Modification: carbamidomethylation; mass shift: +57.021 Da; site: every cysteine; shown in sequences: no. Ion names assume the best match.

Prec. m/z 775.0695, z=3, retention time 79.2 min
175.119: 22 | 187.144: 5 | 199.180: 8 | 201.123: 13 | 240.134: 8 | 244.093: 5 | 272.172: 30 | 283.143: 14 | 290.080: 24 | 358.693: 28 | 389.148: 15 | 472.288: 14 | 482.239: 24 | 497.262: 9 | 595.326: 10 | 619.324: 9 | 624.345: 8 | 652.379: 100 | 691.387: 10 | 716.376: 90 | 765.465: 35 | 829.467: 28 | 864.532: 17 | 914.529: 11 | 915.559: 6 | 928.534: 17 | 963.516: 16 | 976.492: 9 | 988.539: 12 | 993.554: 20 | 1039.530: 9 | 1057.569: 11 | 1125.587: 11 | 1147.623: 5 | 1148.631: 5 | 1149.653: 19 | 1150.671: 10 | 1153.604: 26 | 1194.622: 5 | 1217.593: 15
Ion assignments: 175.119: y1, 201.123: int TV, 272.172: y2, 283.143: a2, 290.080: int CE, 358.693: y6++, 389.148: int CEV, 472.288: y4, 482.239: b3, 497.262: b8++, 595.326: b4, 619.324: y5, 652.379: y6-CH4SO, 691.387: b5-NH3, 716.376: y6, 765.465: y7-CH4SO, 829.467: y7, 864.532: y8-CH4SO, 928.534: y8, 976.492: b8-NH3, 1057.569: y9, 1153.604: y10-CH4SO, 1217.593: y10
Sequences that fit:
  FYK[+43.0058]LLNNGLCEVIPM[+15.9949]TVPR - likely, 80%
  [+43.0058]-FYKLLNNGLCEVIPM[+15.9949]TVPR - unlikely, 10%
Organism: Dreissena polymorpha

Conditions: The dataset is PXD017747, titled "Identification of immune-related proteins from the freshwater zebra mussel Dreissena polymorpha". The sample under study is from Dreissena polymorpha. Enzymatic digestion was performed using trypsin. Tandem mass spectra were obtained on Q Exactive HF.